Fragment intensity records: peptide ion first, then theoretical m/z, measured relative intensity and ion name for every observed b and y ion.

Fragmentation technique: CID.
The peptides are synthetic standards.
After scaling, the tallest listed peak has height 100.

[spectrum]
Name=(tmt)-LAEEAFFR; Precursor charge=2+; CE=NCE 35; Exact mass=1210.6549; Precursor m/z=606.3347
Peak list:
175.1190 [8] <y_1>
322.1874 [6] <y_2>
343.2543 [28] <b_1>
414.2914 [17] <b_2>
469.2558 [5] <y_3>
540.2929 [100] <y_4>
543.3340 [53] <b_3>
669.3355 [48] <y_5>
672.3766 [87] <b_4>
743.4137 [55] <b_5>
798.3781 [19] <y_6>
869.4152 [69] <y_7>
890.4821 [82] <b_6>
1037.5505 [36] <b_7>

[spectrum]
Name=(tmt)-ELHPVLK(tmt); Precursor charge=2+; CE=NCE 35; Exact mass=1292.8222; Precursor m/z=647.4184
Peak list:
359.2128 [21] <b_1>
376.2757 [15] <y_1>
403.2421 [2] <b_5 2+>
411.7736 [1] <y_5 2+>
472.2969 [30] <b_2>
489.3598 [14] <y_2>
588.4282 [5] <y_3>
609.3558 [61] <b_3>
685.4810 [100] <y_4>
706.4086 [2] <b_4>
805.4769 [8] <b_5>
822.5399 [15] <y_5>
918.5610 [6] <b_6>
935.6240 [10] <y_6>

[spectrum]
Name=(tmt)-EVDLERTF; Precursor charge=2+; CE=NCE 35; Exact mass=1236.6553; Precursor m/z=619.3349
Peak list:
267.1339 [3] <y_2>
276.6425 [1] <y_4 2+>
359.2128 [11] <b_1>
423.2350 [18] <y_3>
440.2322 [1] <y_7 2+>
458.2812 [7] <b_2>
486.2716 [34] <b_6 2+>
536.7955 [30] <b_7 2+>
552.2776 [2] <y_4>
573.3082 [100] <b_3>
665.3617 [82] <y_5>
686.3922 [13] <b_4>
780.3887 [6] <y_6>
815.4348 [27] <b_5>
879.4570 [13] <y_7>

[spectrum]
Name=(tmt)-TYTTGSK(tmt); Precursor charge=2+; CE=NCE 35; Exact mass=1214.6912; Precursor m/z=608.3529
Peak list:
331.2179 [50] <b_1>
376.2757 [29] <y_1>
443.2476 [2] <y_6 2+>
463.3078 [24] <y_2>
494.2812 [55] <b_2>
520.3292 [65] <y_3>
595.3289 [43] <b_3>
621.3769 [67] <y_4>
696.3766 [30] <b_4>
722.4246 [100] <y_5>
753.3980 [17] <b_5>
840.4301 [14] <b_6>
885.4879 [100] <y_6>

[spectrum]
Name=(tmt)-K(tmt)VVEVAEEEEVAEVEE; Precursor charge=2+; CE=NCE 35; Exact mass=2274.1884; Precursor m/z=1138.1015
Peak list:
576.2512 [2] <y_5>
587.4281 [4] <b_1>
671.9028 [5] <b_8 2+>
675.3196 [1] <y_6>
686.4965 [3] <b_2>
736.4241 [24] <b_9 2+>
785.5649 [6] <b_3>
800.9454 [100] <b_10 2+>
804.3622 [1] <y_7>
850.4796 [100] <b_11 2+>
885.9981 [81] <b_12 2+>
914.6075 [9] <b_4>
933.4047 [1] <y_8>
1000.0536 [9] <b_14 2+>
1013.6760 [9] <b_5>
1062.4474 [2] <y_9>
1084.7130 [6] <b_6>
1213.7556 [7] <b_7>
1342.7982 [5] <b_8>
1471.8408 [3] <b_9>
1600.8834 [4] <b_10>
1699.9518 [3] <b_11>
1770.9889 [2] <b_12>